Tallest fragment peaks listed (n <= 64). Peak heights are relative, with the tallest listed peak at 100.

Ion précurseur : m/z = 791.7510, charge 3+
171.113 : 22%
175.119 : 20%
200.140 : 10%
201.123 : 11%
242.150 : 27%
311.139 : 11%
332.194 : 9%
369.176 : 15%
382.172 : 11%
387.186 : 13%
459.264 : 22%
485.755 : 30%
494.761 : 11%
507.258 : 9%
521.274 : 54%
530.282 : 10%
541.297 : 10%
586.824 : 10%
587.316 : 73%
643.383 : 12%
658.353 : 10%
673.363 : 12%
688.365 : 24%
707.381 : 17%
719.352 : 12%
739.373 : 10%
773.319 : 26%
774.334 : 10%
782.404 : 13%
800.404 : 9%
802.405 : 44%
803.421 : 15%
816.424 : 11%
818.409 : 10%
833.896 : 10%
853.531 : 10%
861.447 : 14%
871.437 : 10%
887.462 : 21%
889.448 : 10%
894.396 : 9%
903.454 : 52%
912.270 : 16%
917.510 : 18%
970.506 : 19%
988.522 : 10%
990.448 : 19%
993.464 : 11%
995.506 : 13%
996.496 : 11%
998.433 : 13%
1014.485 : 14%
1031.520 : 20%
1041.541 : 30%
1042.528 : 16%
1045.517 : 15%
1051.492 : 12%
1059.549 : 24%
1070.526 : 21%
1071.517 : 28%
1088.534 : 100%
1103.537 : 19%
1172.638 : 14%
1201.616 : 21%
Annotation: 332.194 is y_4, 587.316 is y_7 +PAS, 688.365 is y_8 +T, 802.405 is y_9 +N, 903.454 is y_10 +T, 1031.520 is y_11 +Q, 1088.534 is y_12 +G, 1201.616 is y_13 +I, 171.113 is b_2 +AV, 242.150 is b_3 +A, 816.424 is b_8, 887.462 is b_9 +A, 988.522 is b_10 +T, 494.761 is b_10++, 1059.549 is b_11 +A, 530.282 is b_11++, 1172.638 is b_12 +L, 586.824 is b_12++, 200.140 is y_2-H2O, 201.123 is y_2-NH3, 1014.485 is y_11-NH3, 507.258 is y_11-H2O++, 1070.526 is y_12-H2O, 1071.517 is y_12-NH3, 970.506 is b_10-H2O, 485.755 is b_10-H2O++, 1041.541 is b_11-H2O, 1042.528 is b_11-NH3, 521.274 is b_11-H2O++
Peptide call: AVAIM[Oxidation]KS[Formyl]AATALIGQTNTPASGGAK, probability 0.65 or AVAIM[Oxidation]K[Formyl]SAATALIGQTNTPASGGAK, probability 0.20

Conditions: Sample details: organism: Synechococcus; treatment: cyanophage infection. The protease here was trypsin. Acquired on Q Exactive with HCD.